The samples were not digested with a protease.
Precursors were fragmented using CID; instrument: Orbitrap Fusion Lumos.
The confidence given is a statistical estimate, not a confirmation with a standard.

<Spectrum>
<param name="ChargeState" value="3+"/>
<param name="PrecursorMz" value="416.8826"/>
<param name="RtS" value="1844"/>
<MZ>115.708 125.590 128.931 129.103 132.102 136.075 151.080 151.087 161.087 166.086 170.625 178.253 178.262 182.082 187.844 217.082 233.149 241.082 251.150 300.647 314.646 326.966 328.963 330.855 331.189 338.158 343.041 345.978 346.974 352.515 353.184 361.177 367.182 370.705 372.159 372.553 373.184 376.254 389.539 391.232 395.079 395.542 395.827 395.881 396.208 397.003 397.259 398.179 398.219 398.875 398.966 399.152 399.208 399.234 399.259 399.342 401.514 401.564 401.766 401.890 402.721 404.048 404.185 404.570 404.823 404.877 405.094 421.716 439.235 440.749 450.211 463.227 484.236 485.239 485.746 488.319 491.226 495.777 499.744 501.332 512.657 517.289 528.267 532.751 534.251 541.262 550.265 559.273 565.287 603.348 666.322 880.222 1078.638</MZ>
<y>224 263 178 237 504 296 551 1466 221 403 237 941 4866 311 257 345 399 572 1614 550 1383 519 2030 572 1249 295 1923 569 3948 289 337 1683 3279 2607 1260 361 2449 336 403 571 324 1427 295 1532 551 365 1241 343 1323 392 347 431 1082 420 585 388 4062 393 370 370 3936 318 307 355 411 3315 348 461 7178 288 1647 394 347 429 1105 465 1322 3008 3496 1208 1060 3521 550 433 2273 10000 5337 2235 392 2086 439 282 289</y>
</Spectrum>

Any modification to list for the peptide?
No, none to report.

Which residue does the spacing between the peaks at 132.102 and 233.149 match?
It works out to 101.047, which fits threonine (T) (residue mass 101.048).

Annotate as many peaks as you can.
{"132.102": "y1", "233.149": "y2", "488.319": "y4", "603.348": "y5", "370.705": "y6^2", "439.235": "y7^2", "495.777": "y8^2", "330.855": "y8^3", "559.273": "b9^2", "241.082": "b2-H2O", "491.226": "b4-H2O", "314.646": "b5-H2O^2", "372.159": "b6-H2O^2", "450.211": "b7-H2O^2", "499.744": "b8-H2O^2", "550.265": "b9-H2O^2"}

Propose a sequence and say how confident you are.
1. EELHHDRVTL, 99%